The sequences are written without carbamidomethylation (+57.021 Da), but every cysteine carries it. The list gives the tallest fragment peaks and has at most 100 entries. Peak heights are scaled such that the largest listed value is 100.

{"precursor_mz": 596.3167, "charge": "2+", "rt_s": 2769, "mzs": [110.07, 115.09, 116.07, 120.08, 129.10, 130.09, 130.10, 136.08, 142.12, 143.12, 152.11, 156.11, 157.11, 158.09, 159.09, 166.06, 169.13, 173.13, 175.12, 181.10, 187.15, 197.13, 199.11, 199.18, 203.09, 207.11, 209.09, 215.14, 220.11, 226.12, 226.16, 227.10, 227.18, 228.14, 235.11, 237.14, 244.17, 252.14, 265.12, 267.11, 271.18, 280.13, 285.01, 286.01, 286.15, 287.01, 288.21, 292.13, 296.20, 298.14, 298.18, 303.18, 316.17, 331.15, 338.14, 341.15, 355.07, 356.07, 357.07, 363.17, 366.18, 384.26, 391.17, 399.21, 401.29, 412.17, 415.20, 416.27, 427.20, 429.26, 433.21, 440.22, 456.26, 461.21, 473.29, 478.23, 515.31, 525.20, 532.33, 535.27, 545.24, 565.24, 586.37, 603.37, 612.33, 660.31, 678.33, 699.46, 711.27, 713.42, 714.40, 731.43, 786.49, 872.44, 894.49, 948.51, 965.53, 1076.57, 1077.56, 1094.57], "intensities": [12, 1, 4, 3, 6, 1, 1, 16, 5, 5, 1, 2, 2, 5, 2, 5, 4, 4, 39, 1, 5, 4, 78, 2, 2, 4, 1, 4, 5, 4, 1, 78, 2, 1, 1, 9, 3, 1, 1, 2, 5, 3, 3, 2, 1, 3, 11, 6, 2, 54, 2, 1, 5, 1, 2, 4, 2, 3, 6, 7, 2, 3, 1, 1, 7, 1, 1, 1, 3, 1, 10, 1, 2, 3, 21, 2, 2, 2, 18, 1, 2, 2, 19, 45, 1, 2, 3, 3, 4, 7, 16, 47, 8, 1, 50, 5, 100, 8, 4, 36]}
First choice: PEAYQAMLLR 0.99
Formula: C53H86N14O15S
Share of listed intensity explained: 75%
Backbone bonds with an ion: 9 of 9
Observed mass: 1190.619 Da
Assignments: 965.53 y8 | 199.11 a2 | 227.10 b2 | 298.14 b3 | 894.49 y7 | 731.43 y6 | 603.37 y5 | 175.12 y1 | 1094.57 y9 | 532.33 y4 | 136.08 immonium Y | 714.40 y6-NH3 | 288.21 y2 | 433.21 a4 | 1076.57 y9-H2O | 363.17 int AYQ | 401.29 y3 | 292.13 int YQ | 271.18 y2-NH3 | 158.09 y1-NH3 | 316.17 int AML | 948.51 y8-NH3 | 207.11 int AY-CO | 461.21 b4 | 280.13 b3-H2O | 384.26 y3-NH3 | 199.18 int LL-CO | 515.31 y4-NH3 | 660.31 b6 | 227.18 int LL | 157.11 y1-H2O | 203.09 int AM | 209.09 b2-H2O | 429.26 int AMLL | 235.11 int AY | 331.15 int QAM

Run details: Origin (species): Homo sapiens. Which fragmentation method? HCD.